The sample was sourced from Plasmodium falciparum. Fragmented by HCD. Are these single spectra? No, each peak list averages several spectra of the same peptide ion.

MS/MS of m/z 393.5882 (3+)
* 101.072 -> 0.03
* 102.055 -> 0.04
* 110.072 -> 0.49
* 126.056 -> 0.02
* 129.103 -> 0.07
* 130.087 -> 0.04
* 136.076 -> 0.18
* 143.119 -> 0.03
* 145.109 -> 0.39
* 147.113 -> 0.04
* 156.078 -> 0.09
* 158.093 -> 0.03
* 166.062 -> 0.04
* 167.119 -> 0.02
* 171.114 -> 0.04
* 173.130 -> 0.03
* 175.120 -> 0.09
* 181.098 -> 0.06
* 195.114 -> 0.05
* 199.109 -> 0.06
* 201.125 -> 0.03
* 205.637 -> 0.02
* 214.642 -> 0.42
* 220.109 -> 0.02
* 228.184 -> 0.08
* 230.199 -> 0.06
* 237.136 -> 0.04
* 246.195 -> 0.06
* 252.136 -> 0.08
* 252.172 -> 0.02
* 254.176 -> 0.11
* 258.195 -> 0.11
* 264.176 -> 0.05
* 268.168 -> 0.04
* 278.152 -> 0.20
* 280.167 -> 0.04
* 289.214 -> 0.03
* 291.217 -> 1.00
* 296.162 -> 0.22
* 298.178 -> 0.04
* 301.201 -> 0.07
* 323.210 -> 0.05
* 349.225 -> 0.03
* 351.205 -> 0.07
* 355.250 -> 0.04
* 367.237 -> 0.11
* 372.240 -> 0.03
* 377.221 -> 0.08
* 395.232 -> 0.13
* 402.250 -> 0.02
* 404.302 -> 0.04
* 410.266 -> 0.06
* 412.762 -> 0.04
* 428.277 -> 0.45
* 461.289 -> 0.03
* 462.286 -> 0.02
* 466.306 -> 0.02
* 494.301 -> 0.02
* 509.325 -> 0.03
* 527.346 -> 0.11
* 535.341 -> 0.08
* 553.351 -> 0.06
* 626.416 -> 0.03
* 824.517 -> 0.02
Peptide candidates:
  [iTRAQ4plex]-LPPTVVHK[iTRAQ4plex], high
PTMs: an iTRAQ 4-plex tag on the N-terminus and an iTRAQ 4-plex tag on K8
Theoretical neutral mass: 1177.7427 Da
Share of listed intensity explained: 72%
Cleavages seen: 6 of 7
Residues whose order the peaks leave open: P3-T4
Interpreted peaks: y1 291.22 | H immonium 110.07 | y2 428.28 | y2++ 214.64 | tag ion 145.11 | int(PPT) 296.16 | int(PPT-H2O) 278.15 | int(PPTV) 395.23 | b1 258.20 | y3 527.35 | b4-H2O 535.34 | int(PT-H2O) 181.10 | a1 230.20 | b4 553.35 | y2-H2O 410.27 | int(PT) 199.11 | int(PP) 195.11 | y3++ 264.18 | int(PTV-H2O) 280.17 | y6++ 412.76 | b2 355.25 | int(PT-CO) 171.11 | int(VH) 237.14 | int(PTV) 298.18 | int(TV-CO) 173.13 | y7++ 461.29 | int(TV) 201.13 | y4 626.42 | int(PPTVV) 494.30 | y6 824.52 | int(PP-CO) 167.12